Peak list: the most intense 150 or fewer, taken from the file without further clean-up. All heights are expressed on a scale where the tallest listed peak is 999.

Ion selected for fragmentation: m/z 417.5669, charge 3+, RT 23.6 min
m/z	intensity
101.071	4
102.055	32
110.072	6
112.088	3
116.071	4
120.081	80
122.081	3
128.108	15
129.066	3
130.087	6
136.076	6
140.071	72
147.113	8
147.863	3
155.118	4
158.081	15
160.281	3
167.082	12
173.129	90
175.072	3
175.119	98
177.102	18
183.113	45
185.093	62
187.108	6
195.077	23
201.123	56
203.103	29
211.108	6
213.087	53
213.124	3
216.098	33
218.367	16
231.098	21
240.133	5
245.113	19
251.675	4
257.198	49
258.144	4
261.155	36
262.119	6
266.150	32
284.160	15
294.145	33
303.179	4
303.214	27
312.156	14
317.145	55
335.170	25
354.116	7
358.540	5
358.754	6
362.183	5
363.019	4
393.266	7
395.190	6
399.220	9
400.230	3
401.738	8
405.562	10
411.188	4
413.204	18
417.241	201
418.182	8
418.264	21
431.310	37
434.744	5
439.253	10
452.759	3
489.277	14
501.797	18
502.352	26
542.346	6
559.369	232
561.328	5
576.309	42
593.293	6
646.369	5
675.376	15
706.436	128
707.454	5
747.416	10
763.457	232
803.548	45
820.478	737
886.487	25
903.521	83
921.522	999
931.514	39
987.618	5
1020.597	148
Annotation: 175.119 (y1) | 303.214 (y2) | 431.310 (y3) | 502.352 (y4) | 251.675 (y4(2+)) | 559.369 (y5) | 706.436 (y6) | 763.457 (y7) | 820.478 (y8) | 921.522 (y9) | 1020.597 (y10) | 561.328 (y11(2+)) | 231.098 (b2) | 542.346 (y5-NH3) | 903.521 (y9-H2O) | 452.759 (y9-NH3(2+)) | 501.797 (y10-H2O(2+)) | 213.087 (b2-H2O) | 312.156 (b3-H2O) | 413.204 (b4-H2O) | 102.055 (a1) | 203.103 (a2) | 101.071 (internal-GA-CO) | 129.066 (internal-GA) | 173.129 (internal-TV-CO) | 183.113 (internal-TV-H2O) | 201.123 (internal-TV) | 216.098 (internal-TGG) | 240.133 (internal-VTG-H2O) | 257.198 (internal-KK) | 258.144 (internal-VTG) | 262.119 (internal-GGF) | 112.088 (immonium R-NH3) | 120.081 (immonium F)
What it could be: {"ETVTGGFGAKKR": "confident"}
PTMs: none
Calculated monoisotopic mass: 1249.6779 Da
Precursor mass error: +0.8 ppm
Intensity explained: 76%
Cleavages seen: 11 of 11
Protein: Coiled-coil domain-containing protein 86 (CCDC86, Q9H6F5)
Residues: 203-214
Order taken from the database: none

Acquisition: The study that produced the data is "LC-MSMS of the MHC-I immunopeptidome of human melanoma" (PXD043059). Derived from Homo sapiens. Recorded for this sample: extract: MHC class I immunoprecipitated peptides. No protease digestion was performed before the peptides were measured. The measurements were made on orbitrap.